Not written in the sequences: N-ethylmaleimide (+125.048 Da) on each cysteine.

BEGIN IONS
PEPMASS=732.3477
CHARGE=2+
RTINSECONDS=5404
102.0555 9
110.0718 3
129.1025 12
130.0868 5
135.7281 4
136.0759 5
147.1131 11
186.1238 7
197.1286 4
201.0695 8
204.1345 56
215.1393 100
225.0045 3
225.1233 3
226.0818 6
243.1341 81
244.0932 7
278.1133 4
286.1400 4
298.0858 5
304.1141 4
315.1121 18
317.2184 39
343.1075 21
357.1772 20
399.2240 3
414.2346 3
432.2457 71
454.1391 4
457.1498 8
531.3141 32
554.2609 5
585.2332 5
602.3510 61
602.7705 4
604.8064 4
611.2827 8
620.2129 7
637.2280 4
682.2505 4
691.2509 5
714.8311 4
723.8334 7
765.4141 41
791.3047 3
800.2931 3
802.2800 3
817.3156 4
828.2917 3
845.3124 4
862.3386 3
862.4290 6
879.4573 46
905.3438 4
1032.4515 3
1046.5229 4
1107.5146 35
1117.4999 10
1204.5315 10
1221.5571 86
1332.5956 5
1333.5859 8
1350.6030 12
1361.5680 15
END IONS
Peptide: LENCNYAVDLGK
Assignment confidence: almost certain, 99%
Alternative assignments: n/a
Mods: only the fixed ones
Molecular formula: C63H98N16O22S
Explained intensity: 90%
Bonds covered: 11 of 11
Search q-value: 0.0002
Annotation:
| m/z | ion |
|---|---|
| 215.1393 | a2+ |
| 1221.5571 | y10+ |
| 243.1341 | b2+ |
| 432.2457 | y4+ |
| 602.3510 | y6+ |
| 204.1345 | y2+ |
| 879.4573 | y8+ |
| 765.4141 | y7+ |
| 317.2184 | y3+ |
| 1107.5146 | y9+ |
| 531.3141 | y5+ |
| 343.1075 | internal-NC |
| 357.1772 | b3+ |
| 315.1121 | internal-NC-CO |
| 1350.6030 | y11+ |
| 129.1025 | y1-H2O+ |
| 147.1131 | y1+ |
| 1204.5315 | y10-NH3+ |
| 102.0555 | imm. E |
| 611.2827 | y10++ |
| 457.1498 | internal-NCN |
| 1333.5859 | y11-NH3+ |
| 186.1238 | y2-H2O+ |
| 244.0932 | internal-EN |
| 723.8334 | parent-NH3++ |
| 620.2129 | internal-NCNY |
| 862.4290 | y8-NH3+ |
| 226.0818 | internal-EN-H2O |
| 1332.5956 | y11-H2O+ |
| 130.0868 | y1-NH3+ |
| 585.2332 | b4+ |
| 554.2609 | y9++ |
| 136.0759 | imm. Y |
| 602.7705 | y10-NH3++ |
| 845.3124 | b6-NH3+ |
| 278.1133 | internal-NY |
| 286.1400 | internal-AVD |
| 682.2505 | b5-NH3+ |
| 414.2346 | y4-H2O+ |
| 862.3386 | b6+ |
| 225.1233 | b2-H2O+ |
| 1032.4515 | b8+ |
| 399.2240 | internal-AVDL |

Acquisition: The sample under study is from Drosophila melanogaster. Sample details: strain: S2R+; material: cells; silac mix: Hakai knockdown (heavy) vs lacZ control knockdown (light), forward. Protease: trypsin. Tandem mass spectra were obtained on Q Exactive Plus by means of HCD fragmentation.